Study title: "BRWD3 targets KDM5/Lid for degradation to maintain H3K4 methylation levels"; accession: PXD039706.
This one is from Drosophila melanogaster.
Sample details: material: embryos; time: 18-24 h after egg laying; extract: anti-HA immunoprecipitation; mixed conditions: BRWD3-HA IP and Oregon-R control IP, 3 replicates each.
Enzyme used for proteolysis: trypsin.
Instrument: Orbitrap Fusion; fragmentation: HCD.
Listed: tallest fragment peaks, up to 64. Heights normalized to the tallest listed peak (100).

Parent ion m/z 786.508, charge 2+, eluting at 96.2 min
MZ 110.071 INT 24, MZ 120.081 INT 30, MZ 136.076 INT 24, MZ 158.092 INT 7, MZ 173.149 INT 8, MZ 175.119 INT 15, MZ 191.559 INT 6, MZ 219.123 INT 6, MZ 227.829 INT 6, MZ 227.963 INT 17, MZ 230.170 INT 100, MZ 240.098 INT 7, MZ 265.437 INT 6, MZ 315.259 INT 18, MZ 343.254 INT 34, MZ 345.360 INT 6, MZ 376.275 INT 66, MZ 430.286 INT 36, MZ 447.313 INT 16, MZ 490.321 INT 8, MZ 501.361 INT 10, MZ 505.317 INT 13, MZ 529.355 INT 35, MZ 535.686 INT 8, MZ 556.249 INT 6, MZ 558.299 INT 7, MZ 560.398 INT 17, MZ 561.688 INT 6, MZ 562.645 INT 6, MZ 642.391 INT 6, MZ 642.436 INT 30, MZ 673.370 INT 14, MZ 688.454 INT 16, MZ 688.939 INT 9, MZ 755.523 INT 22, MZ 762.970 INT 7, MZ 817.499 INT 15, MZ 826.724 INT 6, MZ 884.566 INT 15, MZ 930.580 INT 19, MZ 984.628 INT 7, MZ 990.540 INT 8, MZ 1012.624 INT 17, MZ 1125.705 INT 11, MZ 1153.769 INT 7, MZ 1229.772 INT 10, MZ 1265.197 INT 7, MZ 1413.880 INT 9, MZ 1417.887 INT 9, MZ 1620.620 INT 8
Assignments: y1 +K[TMT6plex] 376.28 | y2 +A 447.31 | y3 +L 560.40 | y4 +Q 688.45 | y5 +E 817.50 | y6 +L 930.58 | y9 +SVL 1229.77 | b1 +[TMT6plex]-I 343.25 | b2 +S 430.29 | b3 +V 529.36 | b4 +L 642.44 | b5 +L 755.52 | b6 +E 884.57 | b7 +Q 1012.62 | b8 +L 1125.71 | a1 315.26 | a3 501.36 | a7 984.63 | tag ion 230.17
Suggested sequence: [TMT6plex]-ISVLLEQLAK[TMT6plex], 99%
Bonds covered: 9 of 9; Taxon: Drosophila melanogaster; Neutral mass: 1571.001 Da; Order taken from the database: none